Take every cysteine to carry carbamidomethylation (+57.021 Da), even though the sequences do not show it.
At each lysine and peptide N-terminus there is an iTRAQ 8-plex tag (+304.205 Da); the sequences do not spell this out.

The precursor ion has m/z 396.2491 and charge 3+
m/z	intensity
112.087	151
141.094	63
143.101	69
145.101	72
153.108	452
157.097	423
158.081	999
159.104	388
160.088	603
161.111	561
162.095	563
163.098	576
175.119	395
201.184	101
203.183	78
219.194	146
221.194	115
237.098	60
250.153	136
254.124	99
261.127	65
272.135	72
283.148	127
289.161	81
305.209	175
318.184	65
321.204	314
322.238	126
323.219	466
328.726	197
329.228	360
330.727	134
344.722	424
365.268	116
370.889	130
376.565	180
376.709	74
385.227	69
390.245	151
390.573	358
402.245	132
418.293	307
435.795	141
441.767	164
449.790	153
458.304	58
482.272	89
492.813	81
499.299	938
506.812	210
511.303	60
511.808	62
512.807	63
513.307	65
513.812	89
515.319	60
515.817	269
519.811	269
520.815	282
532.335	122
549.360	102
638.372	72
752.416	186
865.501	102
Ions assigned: 175.119 is y1; 289.161 is y2; 402.245 is y3; 499.299 is y4; 250.153 is y4++; 385.227 is y6++; 418.293 is b1; 532.335 is b2; 344.722 is b3++; 449.790 is b5++; 506.812 is b6++; 272.135 is y2-NH3; 482.272 is y4-NH3; 638.372 is y5-NH3; 752.416 is y6-NH3; 376.709 is y6-NH3++; 515.319 is b2-NH3; 390.245 is precursor-H2O+++; 390.573 is precursor-NH3+++; 112.087 is imm R-NH3; 305.209 is intact tag
Proposed peptide: LNRPLNR (0.99)
Mods: only the fixed ones
Formula: C44[13C]7H91N18[15N]O13
Calculated mass: 1185.7249 Da
Precursor mass error: +0.5 ppm
Intensity explained: 32%
Backbone bonds with an ion: 6 of 6
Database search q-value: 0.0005
Protein match: Mitochondrial import inner membrane translocase subunit TIM50 (PTTT1_LOCUS1416, A0A8J9X0N9)
Precursor neutral mass: 1185.725 Da
Order not fixed by the main ion series: none

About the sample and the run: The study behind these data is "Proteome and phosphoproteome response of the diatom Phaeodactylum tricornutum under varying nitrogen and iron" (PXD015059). organism=Phaeodactylum tricornutum. Conditions of this sample: material: cells. Enzymatic digestion was performed using trypsin. What were the spectra measured on? LTQ Orbitrap Velos.